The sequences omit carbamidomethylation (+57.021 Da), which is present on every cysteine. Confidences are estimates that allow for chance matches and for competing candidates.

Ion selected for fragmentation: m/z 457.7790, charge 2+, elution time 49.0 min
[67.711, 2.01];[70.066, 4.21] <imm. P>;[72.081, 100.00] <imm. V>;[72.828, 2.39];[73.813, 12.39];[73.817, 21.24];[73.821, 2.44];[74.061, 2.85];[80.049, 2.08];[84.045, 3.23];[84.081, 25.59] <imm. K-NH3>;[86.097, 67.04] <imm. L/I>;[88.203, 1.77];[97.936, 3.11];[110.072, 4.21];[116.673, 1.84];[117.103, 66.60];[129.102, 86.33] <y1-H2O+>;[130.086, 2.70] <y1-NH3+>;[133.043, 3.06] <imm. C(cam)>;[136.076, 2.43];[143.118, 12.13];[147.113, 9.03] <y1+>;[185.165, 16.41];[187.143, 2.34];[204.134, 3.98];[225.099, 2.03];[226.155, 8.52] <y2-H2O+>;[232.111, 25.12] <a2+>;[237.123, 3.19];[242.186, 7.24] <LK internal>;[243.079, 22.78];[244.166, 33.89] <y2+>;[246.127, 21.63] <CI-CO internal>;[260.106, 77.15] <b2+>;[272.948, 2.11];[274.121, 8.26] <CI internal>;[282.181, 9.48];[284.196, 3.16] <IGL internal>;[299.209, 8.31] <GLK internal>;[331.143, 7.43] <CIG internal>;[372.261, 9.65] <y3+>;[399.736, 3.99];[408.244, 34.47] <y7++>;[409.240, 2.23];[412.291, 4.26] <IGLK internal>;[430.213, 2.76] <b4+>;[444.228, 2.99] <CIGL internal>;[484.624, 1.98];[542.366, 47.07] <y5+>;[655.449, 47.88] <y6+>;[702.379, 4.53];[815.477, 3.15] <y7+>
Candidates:
1) VCIGLKPK (0.99)
Chemical formula: C41H75N11O10S; Monoisotopic mass: 913.5419 Da; Mass error: +1.7 ppm; Explained intensity: 75%; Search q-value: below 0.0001; Organism: Nematostella vectensis; Neutral mass: 913.543 Da; Order not fixed by the main ion series: none

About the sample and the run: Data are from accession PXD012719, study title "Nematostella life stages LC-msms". The material is from Nematostella vectensis. The study compares proteomes, especially toxin abundances, across life stages of the sea anemone Nematostella vectensis. Unfertilized eggs (4 replicates) were re-run separately from other stages to avoid carry-over of abundant adult toxins, and one adult female sample was re-run for comparability with the earlier dataset. The digesting enzyme was trypsin. The instrument was Q Exactive, and the fragmentation method was HCD.